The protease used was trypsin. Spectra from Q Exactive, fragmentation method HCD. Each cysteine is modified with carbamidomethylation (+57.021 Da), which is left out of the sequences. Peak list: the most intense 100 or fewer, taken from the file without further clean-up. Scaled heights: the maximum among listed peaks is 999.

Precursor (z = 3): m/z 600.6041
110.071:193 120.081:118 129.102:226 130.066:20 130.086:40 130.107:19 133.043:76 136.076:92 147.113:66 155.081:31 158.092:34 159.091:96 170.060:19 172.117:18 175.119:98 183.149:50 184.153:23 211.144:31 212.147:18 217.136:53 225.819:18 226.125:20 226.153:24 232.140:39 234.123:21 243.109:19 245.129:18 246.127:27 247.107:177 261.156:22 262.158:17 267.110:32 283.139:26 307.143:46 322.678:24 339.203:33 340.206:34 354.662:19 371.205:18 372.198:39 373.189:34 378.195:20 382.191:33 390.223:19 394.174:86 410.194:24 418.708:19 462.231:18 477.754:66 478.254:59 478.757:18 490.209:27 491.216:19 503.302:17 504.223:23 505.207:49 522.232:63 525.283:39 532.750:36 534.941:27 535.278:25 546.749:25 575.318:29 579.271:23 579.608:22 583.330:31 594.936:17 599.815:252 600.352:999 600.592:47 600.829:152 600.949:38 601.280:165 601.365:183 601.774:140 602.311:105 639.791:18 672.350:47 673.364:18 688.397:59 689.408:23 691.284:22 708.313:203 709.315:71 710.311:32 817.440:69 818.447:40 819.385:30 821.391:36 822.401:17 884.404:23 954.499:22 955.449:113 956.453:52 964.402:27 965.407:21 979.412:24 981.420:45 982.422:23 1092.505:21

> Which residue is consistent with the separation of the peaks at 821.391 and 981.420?
The two peaks differ by 160.029; this matches cysteine (C) with carbamidomethylation, residue mass 160.031.

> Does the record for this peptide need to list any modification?
Yes. The peptide carries the following: oxidation on M7.

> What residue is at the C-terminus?
Residue: lysine (K).

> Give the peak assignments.
ion	m/z
y1	147.11
y2	307.14
y3	394.17
y4	522.23
y5	708.31
y5^2	354.66
y6	821.39
y7	981.42
b2	226.15
b5	525.28
b6	672.35
b7	819.39
b7^2	410.19
b8	979.41
b8^2	490.21
b9	1092.51
b9^2	546.75
b10^2	639.79
y1-H2O	129.10
y1-NH3	130.09
y4-H2O	504.22
y4-NH3	505.21
y5-NH3	691.28
y7-NH3	964.40
p-CH4SO^3	579.27
p-NH3^3	594.94
PGQ internal	283.14
imm F	120.08
imm C(cam)	133.04
imm W	159.09
y1-H2O isotope	130.11
p-CH4SO^3 isotope	579.61
y5 isotope	709.32
y6 isotope	822.40
y7-NH3 isotope	965.41
y7 isotope	982.42

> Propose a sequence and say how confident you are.
KPGQNFM(ox)CLWQSCK, 99%

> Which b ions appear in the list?
b2, b5, b6, b7, b8, b9 and b10.

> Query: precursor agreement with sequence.
Using the theoretical m/z of 600.6057, one obtains an error of -2.7 ppm.

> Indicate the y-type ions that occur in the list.
y1, y2, y3, y4, y5, y6 and y7.

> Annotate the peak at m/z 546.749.
Ion b9^2 is the peak at m/z 546.749: the first 9 residues (KPGQNFMCL), charge 2+.